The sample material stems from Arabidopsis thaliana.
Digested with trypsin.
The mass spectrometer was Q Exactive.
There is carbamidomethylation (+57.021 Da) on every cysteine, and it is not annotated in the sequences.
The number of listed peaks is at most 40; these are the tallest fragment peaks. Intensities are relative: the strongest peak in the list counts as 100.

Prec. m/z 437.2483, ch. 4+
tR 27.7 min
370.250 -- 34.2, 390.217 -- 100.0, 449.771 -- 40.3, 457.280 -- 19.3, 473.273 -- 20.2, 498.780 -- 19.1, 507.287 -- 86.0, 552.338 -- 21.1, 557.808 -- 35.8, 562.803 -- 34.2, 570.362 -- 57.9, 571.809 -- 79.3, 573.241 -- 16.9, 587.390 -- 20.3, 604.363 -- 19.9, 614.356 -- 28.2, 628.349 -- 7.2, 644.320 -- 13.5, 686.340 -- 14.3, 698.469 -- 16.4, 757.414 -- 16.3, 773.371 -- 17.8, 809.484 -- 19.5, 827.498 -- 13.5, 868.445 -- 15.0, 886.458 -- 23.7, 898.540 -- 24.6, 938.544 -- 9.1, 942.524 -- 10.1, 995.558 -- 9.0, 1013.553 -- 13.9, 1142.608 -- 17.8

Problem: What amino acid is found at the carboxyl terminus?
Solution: Lysine, symbol K.

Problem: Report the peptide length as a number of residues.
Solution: 16 residues long.

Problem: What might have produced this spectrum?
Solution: KQLSLKEADEITAATK
Assignment confidence: confident
Also possible: none found

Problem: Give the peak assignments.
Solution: 370.250 b3 | 449.771 b8^2 | 457.280 b4 | 473.273 y5-18 | 498.780 b9-17^2 | 507.287 b9^2 | 562.803 b10-18^2 | 570.362 b5 | 571.809 b10^2 | 604.363 y6 | 628.349 b11^2 | 698.469 b6 | 809.484 b7-18 | 827.498 b7 | 898.540 b8 | 995.558 b9-18 | 1013.553 b9 | 1142.608 b10